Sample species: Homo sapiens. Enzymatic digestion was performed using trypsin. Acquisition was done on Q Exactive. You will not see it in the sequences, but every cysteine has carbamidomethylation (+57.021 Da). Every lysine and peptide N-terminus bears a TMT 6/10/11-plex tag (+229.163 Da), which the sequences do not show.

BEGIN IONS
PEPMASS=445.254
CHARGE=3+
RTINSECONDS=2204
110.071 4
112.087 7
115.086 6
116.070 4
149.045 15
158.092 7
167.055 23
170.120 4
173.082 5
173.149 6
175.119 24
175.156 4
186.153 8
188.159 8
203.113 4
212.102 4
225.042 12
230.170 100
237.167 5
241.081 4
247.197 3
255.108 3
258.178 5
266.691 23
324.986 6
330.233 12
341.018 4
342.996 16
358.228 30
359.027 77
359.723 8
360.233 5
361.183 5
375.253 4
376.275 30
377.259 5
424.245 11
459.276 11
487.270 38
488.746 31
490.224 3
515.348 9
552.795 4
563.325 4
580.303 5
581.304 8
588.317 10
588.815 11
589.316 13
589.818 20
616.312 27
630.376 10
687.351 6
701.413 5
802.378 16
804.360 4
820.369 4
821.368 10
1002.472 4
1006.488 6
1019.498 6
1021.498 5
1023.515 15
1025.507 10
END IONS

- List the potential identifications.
  QEEADRK
Estimated probability: 98%
Also possible: nothing close

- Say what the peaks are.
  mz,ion
230.170,intact tag
487.270,b2+
358.228,b1+
376.275,y1+
616.312,b3+
266.691,y2++
802.378,b5+
330.233,a1+
459.276,a2+
424.245,y5++
630.376,y3-NH3+
588.317,a3+
515.348,y2-NH3+
359.723,y4++
112.087,imm. R-NH3
687.351,b4+
258.178,y2-NH3++
701.413,y4-NH3+

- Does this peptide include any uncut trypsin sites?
  n = 1; after R6.

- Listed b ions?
  b1, b2, b3, b4 and b5.

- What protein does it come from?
  Caldesmon (CALD1, Q05682), residues 588 to 594.

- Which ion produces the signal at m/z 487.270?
  The signal at m/z 487.270 is annotated b2+: the first 2 residues (QE), charge 1+.